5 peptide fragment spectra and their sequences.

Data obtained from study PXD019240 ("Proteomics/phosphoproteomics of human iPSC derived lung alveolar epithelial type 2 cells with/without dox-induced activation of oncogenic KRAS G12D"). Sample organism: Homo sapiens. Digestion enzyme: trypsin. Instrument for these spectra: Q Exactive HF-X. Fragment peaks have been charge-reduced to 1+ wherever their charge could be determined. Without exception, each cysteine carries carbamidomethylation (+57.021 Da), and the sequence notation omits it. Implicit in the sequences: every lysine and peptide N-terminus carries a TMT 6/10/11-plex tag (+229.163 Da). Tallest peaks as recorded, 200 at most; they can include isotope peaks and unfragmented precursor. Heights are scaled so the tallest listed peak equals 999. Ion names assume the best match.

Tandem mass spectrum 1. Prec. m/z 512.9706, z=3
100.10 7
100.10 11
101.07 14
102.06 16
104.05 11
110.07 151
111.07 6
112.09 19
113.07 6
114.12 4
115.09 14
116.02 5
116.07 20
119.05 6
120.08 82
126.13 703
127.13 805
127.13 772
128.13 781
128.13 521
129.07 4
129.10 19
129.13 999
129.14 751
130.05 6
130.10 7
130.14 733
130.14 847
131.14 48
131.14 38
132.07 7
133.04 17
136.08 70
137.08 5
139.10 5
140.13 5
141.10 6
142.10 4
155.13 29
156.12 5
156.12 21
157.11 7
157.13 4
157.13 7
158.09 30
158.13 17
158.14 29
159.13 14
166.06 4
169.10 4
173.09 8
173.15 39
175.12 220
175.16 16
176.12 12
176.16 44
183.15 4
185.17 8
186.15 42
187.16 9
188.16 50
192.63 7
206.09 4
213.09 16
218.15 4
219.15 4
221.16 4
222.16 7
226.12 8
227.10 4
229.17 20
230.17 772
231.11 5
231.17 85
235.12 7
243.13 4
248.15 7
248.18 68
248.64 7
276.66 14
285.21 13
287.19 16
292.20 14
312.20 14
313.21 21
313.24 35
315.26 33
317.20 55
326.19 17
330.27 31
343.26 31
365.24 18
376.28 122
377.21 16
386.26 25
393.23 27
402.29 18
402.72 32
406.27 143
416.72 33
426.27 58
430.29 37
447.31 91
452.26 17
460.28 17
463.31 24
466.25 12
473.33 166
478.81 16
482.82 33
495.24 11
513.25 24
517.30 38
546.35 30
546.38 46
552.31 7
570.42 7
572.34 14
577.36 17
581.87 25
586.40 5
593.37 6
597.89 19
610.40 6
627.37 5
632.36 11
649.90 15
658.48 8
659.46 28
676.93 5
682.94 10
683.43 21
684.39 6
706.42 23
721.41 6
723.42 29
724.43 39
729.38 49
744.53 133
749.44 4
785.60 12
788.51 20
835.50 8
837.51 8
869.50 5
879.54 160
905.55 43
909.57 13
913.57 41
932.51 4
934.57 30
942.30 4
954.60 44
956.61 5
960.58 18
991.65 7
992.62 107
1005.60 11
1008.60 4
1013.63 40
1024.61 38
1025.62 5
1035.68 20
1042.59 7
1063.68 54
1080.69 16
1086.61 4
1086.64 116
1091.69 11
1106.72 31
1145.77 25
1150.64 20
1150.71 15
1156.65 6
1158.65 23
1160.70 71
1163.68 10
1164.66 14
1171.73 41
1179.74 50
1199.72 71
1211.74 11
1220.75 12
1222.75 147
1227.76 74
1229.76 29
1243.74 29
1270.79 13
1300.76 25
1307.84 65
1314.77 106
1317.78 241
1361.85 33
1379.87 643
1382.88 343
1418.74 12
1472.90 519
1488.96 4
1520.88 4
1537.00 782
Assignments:
mz,ion
175.12,y1
744.53,y4
430.29,y5(2+)
956.61,y6
478.81,y6(2+)
1013.63,y7
1160.70,y8
377.21,b1
1150.64,b6
632.36,b7(2+)
157.11,y1-H2O
158.09,y1-NH3
572.34,y8-NH3(2+)
460.28,b2-CH4SO
517.30,b3-CH4SO
729.38,b5-CH4SO
1086.64,b6-CH4SO
1199.72,b7-CH4SO
104.05,imm. M
112.09,imm. R-NH3
120.08,imm. F
230.17,whole tag
126.13,tag reporter
127.13,tag reporter
127.13,tag reporter
128.13,tag reporter
128.13,tag reporter
129.13,tag reporter
129.14,tag reporter
130.14,tag reporter
130.14,tag reporter
131.14,tag reporter
131.14,tag reporter
176.12,y1+i
231.17,whole tag+i
Potential peptides:
1. M[Oxidation]FGPDKLVR: fairly confident, 90%
PTMs: oxidation on M1

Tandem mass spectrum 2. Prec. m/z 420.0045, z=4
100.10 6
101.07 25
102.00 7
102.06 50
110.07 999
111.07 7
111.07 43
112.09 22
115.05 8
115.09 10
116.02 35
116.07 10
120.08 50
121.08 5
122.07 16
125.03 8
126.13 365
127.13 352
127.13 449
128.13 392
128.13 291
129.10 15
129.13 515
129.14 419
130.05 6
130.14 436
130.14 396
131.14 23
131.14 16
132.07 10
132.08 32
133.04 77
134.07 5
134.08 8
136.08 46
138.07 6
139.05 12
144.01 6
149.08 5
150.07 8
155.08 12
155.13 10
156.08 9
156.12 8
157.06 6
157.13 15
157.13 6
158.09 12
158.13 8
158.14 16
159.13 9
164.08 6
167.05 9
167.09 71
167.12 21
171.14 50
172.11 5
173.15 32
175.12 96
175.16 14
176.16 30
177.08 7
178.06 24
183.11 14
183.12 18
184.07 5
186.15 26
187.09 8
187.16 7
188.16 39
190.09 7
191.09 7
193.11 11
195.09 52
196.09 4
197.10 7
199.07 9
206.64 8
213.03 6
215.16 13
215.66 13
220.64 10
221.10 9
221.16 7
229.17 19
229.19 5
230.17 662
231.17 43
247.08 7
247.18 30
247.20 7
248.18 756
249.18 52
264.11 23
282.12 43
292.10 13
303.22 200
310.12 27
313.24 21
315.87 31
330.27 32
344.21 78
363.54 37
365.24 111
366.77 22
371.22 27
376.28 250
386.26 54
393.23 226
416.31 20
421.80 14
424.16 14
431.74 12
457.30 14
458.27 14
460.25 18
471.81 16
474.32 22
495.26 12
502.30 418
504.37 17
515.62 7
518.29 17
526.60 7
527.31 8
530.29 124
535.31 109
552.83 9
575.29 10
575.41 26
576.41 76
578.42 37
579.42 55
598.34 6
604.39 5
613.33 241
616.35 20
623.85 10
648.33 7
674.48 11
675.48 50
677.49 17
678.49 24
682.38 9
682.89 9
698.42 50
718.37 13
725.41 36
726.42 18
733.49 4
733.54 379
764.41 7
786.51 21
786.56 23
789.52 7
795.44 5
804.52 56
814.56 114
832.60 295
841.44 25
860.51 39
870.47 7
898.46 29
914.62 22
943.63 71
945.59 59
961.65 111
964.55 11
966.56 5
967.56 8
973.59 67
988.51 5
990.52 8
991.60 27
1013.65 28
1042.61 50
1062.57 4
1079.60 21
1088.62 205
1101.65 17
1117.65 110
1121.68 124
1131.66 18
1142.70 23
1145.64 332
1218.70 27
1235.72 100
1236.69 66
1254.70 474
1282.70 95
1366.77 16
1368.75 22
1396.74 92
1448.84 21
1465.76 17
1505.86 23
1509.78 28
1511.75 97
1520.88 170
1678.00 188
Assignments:
mz,ion
175.12,y1
535.31,y4
344.21,b1
457.30,b2
814.56,b3
471.81,b4(2+)
1013.65,b5
1142.70,b6
158.09,y1-NH3
371.22,y3-NH3
518.29,y4-NH3
718.37,y6-NH3
786.56,a3
101.07,imm. Q
102.06,imm. E
112.09,imm. R-NH3
120.08,imm. F
230.17,whole tag
126.13,tag reporter
127.13,tag reporter
127.13,tag reporter
128.13,tag reporter
128.13,tag reporter
129.13,tag reporter
129.14,tag reporter
130.14,tag reporter
130.14,tag reporter
131.14,tag reporter
131.14,tag reporter
121.08,imm. F+i
231.17,whole tag+i
Potential peptides:
1. NIKQAEFGRR: fairly confident, 90%
PTMs: only the fixed ones

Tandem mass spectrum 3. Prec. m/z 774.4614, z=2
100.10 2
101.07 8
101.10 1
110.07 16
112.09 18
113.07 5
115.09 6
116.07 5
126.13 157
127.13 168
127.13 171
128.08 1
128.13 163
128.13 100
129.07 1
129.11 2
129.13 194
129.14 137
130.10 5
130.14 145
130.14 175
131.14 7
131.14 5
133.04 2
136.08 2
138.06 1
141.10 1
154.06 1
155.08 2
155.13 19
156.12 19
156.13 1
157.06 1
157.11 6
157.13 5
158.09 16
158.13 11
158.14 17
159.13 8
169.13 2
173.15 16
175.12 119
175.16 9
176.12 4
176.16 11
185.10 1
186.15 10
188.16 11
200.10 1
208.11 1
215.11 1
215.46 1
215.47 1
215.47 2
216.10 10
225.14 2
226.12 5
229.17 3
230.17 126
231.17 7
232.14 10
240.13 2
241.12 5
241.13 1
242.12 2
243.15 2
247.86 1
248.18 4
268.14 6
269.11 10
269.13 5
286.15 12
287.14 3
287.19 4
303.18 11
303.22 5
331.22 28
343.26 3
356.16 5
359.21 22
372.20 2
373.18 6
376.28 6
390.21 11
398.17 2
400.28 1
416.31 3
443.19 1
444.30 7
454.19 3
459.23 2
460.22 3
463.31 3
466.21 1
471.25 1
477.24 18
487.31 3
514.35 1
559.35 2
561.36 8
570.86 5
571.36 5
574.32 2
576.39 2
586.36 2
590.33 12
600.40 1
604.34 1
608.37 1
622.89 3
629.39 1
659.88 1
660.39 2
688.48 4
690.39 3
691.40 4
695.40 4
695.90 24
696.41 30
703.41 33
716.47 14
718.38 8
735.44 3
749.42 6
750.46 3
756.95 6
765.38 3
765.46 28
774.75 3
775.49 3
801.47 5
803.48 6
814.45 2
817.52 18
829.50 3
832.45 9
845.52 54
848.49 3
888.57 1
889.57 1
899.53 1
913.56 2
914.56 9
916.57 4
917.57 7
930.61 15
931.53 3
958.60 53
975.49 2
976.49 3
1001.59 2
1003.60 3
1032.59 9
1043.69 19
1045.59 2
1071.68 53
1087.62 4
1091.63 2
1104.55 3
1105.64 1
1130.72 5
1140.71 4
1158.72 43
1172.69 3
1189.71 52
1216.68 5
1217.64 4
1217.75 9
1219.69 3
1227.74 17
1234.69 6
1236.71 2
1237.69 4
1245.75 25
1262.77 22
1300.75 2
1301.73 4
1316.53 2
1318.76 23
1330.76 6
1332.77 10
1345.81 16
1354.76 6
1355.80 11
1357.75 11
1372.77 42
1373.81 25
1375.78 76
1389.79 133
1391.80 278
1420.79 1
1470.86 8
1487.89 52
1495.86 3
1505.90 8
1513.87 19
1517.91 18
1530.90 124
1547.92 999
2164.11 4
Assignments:
mz,ion
175.12,y1
303.18,y2
390.21,y3
477.24,y4
590.33,y5
703.41,y6
832.45,y7
1189.71,y8
359.21,b1
716.47,b2
845.52,b3
958.60,b4
1071.68,b5
1158.72,b6
1245.75,b7
1373.81,b8
157.11,y1-H2O
158.09,y1-NH3
286.15,y2-NH3
372.20,y3-H2O
373.18,y3-NH3
459.23,y4-H2O
460.22,y4-NH3
814.45,y7-H2O
1172.69,y8-NH3
586.36,y8-H2O(2+)
1140.71,b6-H2O
570.86,b6-H2O(2+)
1227.74,b7-H2O
1355.80,b8-H2O
331.22,a1
688.48,a2
817.52,a3
930.61,a4
1043.69,a5
1130.72,a6
1217.75,a7
1345.81,a8
765.46,precursor-H2O(2+)
1547.92,precursor
600.40,int. KEL
101.07,imm. Q
112.09,imm. R-NH3
129.11,imm. R
230.17,whole tag
126.13,tag reporter
127.13,tag reporter
127.13,tag reporter
128.13,tag reporter
128.13,tag reporter
129.13,tag reporter
129.14,tag reporter
130.14,tag reporter
130.14,tag reporter
131.14,tag reporter
131.14,tag reporter
176.12,y1+i
231.17,whole tag+i
571.36,b6-H2O(2+)+i
Potential peptides:
1. EKELLSSQR: confident, 99%
PTMs: only the fixed ones

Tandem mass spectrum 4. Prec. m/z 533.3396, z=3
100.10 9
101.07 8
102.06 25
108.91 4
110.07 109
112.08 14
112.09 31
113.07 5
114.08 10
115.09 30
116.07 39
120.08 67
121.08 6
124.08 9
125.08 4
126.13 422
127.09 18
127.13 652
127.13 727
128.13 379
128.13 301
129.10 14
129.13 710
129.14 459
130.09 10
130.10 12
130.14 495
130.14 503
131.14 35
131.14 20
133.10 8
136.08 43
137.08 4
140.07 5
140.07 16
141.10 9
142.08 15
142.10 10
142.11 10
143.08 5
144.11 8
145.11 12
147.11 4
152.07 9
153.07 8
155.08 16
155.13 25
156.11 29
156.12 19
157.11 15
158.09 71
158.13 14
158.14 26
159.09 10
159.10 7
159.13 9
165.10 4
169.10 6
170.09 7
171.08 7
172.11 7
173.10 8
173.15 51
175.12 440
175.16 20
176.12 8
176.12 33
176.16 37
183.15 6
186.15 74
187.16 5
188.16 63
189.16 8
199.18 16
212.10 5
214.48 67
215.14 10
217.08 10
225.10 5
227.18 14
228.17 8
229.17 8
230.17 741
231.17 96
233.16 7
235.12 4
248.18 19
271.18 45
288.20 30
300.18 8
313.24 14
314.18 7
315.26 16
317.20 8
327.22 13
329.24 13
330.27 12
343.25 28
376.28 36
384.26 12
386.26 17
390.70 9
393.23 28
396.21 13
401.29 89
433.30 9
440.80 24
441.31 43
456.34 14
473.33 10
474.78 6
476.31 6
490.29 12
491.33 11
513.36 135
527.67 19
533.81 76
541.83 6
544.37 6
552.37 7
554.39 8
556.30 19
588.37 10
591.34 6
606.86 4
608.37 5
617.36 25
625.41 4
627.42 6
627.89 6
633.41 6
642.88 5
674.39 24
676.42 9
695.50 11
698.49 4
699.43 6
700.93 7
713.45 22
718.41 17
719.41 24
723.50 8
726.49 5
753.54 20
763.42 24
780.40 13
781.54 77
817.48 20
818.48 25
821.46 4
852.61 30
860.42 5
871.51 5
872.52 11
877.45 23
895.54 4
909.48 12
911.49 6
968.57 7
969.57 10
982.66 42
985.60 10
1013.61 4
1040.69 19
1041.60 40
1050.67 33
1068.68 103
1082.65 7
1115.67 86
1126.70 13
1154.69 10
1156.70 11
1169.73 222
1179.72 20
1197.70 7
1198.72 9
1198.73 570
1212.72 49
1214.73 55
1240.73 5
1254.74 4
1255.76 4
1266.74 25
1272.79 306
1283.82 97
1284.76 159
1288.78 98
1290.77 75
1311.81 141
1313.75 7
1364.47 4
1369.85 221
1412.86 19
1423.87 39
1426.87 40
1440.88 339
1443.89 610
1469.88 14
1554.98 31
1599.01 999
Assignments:
mz,ion
175.12,y1
288.20,y2
401.29,y3
617.36,y5
718.41,y6
817.48,y7
327.22,b1
781.54,b3
440.80,b4(2+)
491.33,b5(2+)
1068.68,b6
157.11,y1-H2O
158.09,y1-NH3
271.18,y2-NH3
384.26,y3-NH3
300.18,y5-H2O(2+)
627.89,y9-NH3(2+)
1050.67,b6-H2O
1179.72,b7-H2O
753.54,a3
1040.69,a6
102.06,imm. E
112.09,imm. R-NH3
230.17,whole tag
126.13,tag reporter
127.13,tag reporter
127.13,tag reporter
128.13,tag reporter
128.13,tag reporter
129.13,tag reporter
129.14,tag reporter
130.14,tag reporter
130.14,tag reporter
131.14,tag reporter
131.14,tag reporter
176.12,y1+i
231.17,whole tag+i
Potential peptides:
1. PPKVTSELLR: fairly confident, 90%
PTMs: only the fixed ones

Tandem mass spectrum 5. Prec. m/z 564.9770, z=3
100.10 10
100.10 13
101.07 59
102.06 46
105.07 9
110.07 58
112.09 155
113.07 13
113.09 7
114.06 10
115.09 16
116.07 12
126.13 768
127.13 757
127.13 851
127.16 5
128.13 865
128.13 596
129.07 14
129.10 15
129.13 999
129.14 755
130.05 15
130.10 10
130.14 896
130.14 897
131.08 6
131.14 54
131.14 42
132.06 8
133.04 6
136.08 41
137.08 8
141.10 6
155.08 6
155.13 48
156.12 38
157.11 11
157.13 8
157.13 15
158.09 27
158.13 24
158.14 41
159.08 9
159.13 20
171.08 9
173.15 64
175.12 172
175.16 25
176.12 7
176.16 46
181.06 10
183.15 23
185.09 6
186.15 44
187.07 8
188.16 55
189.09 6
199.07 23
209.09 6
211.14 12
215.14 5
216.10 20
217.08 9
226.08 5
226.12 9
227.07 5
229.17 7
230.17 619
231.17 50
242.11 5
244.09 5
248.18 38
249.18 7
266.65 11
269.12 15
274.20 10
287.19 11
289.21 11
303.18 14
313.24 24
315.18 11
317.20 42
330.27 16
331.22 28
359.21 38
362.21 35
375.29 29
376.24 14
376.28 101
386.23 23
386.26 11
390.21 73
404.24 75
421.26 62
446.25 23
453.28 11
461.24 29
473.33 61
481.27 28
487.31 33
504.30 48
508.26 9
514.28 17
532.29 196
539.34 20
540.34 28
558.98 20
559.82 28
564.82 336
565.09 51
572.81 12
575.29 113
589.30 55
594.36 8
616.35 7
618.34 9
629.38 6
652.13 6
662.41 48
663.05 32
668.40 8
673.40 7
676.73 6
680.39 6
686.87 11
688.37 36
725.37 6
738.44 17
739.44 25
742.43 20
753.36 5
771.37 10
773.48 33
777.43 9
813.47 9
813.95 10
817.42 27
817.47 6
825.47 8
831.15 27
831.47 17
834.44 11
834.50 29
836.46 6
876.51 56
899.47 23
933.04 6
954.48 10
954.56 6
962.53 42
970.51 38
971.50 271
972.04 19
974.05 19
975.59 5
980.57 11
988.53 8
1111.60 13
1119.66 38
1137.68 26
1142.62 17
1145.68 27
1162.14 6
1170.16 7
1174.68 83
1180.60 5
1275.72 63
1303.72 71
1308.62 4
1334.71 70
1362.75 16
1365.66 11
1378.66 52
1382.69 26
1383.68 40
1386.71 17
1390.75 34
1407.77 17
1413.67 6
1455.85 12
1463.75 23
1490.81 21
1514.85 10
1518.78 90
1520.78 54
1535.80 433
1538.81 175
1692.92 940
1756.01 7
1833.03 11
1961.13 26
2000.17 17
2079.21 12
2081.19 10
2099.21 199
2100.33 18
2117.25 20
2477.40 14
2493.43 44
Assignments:
mz,ion
175.12,y1
303.18,y2
390.21,y3
876.51,y5
559.82,y7(2+)
1334.71,y9
359.21,b1
446.25,b2
575.29,b3
688.37,b4
817.42,b5
1174.68,b6
1303.72,b7
1390.75,b8
157.11,y1-H2O
158.09,y1-NH3
988.53,y6-NH3
686.87,b8-H2O(2+)
331.22,a1
1275.72,a7
1362.75,a8
558.98,precursor-H2O(3+)
1692.92,precursor
101.07,imm. Q
102.06,imm. E
112.09,imm. R-NH3
230.17,whole tag
126.13,tag reporter
127.13,tag reporter
127.13,tag reporter
128.13,tag reporter
128.13,tag reporter
129.13,tag reporter
129.14,tag reporter
130.14,tag reporter
130.14,tag reporter
131.14,tag reporter
131.14,tag reporter
113.09,imm. R-NH3+i
176.12,y1+i
231.17,whole tag+i
Potential peptides:
1. ESEIEKESQR: confident, 99%
PTMs: only the fixed ones